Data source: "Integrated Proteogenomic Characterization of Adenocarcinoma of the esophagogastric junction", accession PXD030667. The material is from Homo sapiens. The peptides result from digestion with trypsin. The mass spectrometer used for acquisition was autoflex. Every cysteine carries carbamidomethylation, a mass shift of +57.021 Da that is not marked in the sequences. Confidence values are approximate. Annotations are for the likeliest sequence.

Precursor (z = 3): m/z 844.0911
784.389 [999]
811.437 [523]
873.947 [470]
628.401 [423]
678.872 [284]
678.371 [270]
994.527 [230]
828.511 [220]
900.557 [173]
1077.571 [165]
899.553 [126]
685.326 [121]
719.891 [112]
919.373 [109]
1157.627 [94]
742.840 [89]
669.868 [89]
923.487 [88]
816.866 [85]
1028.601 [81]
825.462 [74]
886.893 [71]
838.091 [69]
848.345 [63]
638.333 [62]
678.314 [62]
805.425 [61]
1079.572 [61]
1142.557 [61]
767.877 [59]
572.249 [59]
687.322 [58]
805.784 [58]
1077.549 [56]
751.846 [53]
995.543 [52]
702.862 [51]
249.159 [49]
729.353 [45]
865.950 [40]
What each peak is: 784.389 -> b7, 811.437 -> parent-H3PO4 3+, 873.947 -> y16 2+, 628.401 -> y6, 678.872 -> y13 2+ 13C, 678.371 -> y13 2+, 994.527 -> b9, 828.511 -> y8, 1077.571 -> b10-H3PO4, 899.553 -> y9, 685.326 -> b6, 719.891 -> y14-H3PO4 2+, 1157.627 -> y11, 742.840 -> b13-H2O 2+, 669.868 -> y13-NH3 2+, 923.487 -> y17 2+, 1028.601 -> y10, 886.893 -> b16-NH3 2+, 838.091 -> parent-H2O 3+, 638.333 -> b12-H3PO4 2+, 678.314 -> b12-H2O 2+, 687.322 -> b12 2+, 751.846 -> b13 2+, 702.862 -> b13-H3PO4 2+
Leading candidate: RDNLGEVPLT[Phospho]PTEEASLPLAVTK
Est. probability: 0.90
Modifications: phosphorylation on T10
Molecular formula: C107H181N28O40P
Monoisotopic mass: 2529.2727 Da
Mass error: -8.4 ppm
Explained intensity: 81%
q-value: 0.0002
Species: Homo sapiens
Measured neutral mass: 2529.251 Da
Residues whose order the peaks leave open: R1-E6, P8-L9, P11-T12, S16-L17, P18-K23